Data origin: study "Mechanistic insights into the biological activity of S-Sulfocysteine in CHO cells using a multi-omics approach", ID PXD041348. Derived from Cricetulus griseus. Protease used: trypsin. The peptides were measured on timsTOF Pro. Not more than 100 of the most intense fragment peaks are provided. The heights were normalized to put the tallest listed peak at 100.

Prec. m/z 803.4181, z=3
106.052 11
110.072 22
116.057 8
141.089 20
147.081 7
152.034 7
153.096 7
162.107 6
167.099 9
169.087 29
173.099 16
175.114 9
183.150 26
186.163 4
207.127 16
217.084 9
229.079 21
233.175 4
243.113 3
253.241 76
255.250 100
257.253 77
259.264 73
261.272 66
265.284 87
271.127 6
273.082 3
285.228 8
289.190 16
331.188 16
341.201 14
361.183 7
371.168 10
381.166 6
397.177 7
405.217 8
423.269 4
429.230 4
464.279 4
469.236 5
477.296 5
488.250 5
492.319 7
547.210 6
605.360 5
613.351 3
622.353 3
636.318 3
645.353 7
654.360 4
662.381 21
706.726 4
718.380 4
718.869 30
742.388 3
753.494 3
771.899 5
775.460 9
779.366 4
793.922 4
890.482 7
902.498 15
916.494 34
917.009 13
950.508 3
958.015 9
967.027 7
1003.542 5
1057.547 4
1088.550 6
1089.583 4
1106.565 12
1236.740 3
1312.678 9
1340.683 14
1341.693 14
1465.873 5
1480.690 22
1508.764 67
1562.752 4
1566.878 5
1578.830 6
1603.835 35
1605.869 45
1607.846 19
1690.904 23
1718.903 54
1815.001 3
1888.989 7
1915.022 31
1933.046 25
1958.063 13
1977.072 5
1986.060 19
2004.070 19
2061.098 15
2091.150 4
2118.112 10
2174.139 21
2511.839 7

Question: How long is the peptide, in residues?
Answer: Residues: 22.

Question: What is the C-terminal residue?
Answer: Serine (S)

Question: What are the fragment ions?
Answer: 477.296 (b(2) +[TMTpro]-AT), 605.360 (b(3) +Q), 662.381 (b(4) +G), 775.460 (b(5) +L), 890.482 (b(6) +D), 1106.565 (b(8) +SE), 1340.683 (b(10) +PH), 1508.764 (b(12) +PA), 1718.903 (b(14) +PL), 916.494 (b(15)²⁺ +L), 1933.046 (b(16) +T), 967.027 (b(16)²⁺), 2004.070 (b(17) +A), 2061.098 (b(18) +G), 2118.112 (b(19) +G), 217.084 (y(2)-NH3), 645.353 (b(4)-NH3), 1088.550 (b(8)-H2O), 1915.022 (b(16)-H2O), 958.015 (b(16)-H2O²⁺), 1986.060 (b(17)-H2O), 1312.678 (a(10)), 1690.904 (a(14)), 492.319 (int(PAPLL)), 110.072 (imm H), 1341.693 (b(10) isotope)

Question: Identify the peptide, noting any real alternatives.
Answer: [TMTpro]-ATQGLDSEPHPAPLLTAGGGQS
Posterior probability: 0.99
Runners-up: n/a

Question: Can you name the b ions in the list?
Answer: b2, b3, b4, b5, b6, b8, b10, b12, b14, b15, b16, b17, b18 and b19.

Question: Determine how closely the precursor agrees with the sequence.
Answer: The theoretical m/z is 803.4174, which gives an error of +0.9 ppm.

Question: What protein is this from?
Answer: Sphingomyelin phosphodiesterase 2 (Smpd2, A0A8C2MR96), residues 398 to 419.

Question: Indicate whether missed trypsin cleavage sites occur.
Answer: Zero.